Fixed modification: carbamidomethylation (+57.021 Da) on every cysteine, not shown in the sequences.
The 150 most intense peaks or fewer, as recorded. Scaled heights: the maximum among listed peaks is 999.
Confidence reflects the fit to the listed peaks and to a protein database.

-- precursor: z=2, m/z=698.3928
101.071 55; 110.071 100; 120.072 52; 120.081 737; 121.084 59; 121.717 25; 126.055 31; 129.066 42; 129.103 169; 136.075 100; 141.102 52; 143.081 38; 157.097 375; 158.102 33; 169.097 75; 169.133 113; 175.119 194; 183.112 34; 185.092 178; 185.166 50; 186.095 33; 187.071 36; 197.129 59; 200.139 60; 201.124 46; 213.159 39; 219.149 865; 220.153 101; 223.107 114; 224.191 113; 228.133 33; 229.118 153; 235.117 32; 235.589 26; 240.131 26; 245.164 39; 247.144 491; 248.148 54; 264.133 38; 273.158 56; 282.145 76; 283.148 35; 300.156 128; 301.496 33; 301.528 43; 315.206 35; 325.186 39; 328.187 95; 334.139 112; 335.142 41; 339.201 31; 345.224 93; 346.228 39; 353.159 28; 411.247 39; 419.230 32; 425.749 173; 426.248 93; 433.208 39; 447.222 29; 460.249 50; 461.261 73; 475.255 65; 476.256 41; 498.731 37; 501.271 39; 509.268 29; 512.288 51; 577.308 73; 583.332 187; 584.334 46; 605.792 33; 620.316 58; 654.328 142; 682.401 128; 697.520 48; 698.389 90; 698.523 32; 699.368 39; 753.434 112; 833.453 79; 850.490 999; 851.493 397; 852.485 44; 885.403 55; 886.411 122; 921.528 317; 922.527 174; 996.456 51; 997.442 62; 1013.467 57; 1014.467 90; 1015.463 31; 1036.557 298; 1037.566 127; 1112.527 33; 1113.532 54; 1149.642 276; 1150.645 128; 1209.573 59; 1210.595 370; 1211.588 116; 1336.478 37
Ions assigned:
ion	m/z
y(1)	175.119
y(3)	411.247
y(5)	583.332
y(6)	682.401
y(7)	753.434
y(8)	850.490
y(8)^2+	425.749
y(9)	921.528
y(10)	1036.557
y(11)	1149.642
b(2)	247.144
b(4)	475.255
a(2)	219.149
p^2+	698.389
internal AP-CO	141.102
internal AP	169.097
internal VL-CO	185.166
internal DA	187.071
internal LD-CO	201.124
internal VL	213.159
internal LD	229.118
internal LDA	300.156
internal VLD	328.187
internal APAV	339.201
internal PAVATH	577.308
H immonium	110.071
F immonium	120.081
F immonium M+1	121.084
a(2) M+1	220.153
b(2) M+1	248.148
y(8)^2+ M+1	426.248
b(4) M+1	476.256
y(5) M+1	584.334
y(8) M+1	851.493
y(9) M+1	922.527
y(10) M+1	1037.566
y(11) M+1	1150.645
Call: FVLDAPAVATHVR 99%
Explained intensity: 61%; Cleavages seen: 9 of 12; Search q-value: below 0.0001; Residues whose order the peaks leave open: F1-V2, A9-T10, H11-V12

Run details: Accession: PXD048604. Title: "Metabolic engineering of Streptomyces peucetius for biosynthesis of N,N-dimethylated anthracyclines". The biological material was derived from Streptomyces peucetius subsp. caesius. Digestion: trypsin. Fragment spectra were generated by HCD and measured on Q Exactive HF.